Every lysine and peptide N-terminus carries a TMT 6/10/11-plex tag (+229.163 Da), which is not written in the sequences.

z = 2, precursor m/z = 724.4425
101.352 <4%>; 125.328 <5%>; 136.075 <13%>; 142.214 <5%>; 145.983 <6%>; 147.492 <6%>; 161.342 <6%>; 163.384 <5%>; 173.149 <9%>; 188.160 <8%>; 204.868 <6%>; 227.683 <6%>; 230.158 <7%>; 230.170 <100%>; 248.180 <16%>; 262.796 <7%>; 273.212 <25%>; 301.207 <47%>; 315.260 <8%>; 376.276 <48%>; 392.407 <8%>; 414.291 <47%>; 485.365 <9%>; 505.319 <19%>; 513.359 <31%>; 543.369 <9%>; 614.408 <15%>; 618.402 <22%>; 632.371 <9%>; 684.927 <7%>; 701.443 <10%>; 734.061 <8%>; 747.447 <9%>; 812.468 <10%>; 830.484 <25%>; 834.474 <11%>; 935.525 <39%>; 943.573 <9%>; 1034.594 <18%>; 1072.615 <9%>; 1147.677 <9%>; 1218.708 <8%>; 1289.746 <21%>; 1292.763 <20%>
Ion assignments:
230.170 whole tag
376.276 y1
414.291 b2
301.207 b1
935.525 y6
513.359 b3
273.212 a1
830.484 b6
618.402 y3
505.319 y2
1034.594 y7
614.408 b4
834.474 y5
701.443 b5
812.468 b6-H2O
747.447 y4
485.365 a3
1147.677 y8
943.573 b7
1072.615 b8
ID: ALVTSELEK
Reliability: 99%
Mods: only the fixed ones
Calculated monoisotopic mass: 1446.8699 Da
Precursor error: +0.3 ppm
Cleavage: one end was not made by the enzyme
Residues the ladder does not order: none

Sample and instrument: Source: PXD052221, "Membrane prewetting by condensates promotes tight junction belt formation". Organism(s): Canis lupus familiaris. Conditions of this sample: strain: MDCK-II. The sample was digested using trypsin. For these measurements the instrument was Orbitrap Fusion Lumos.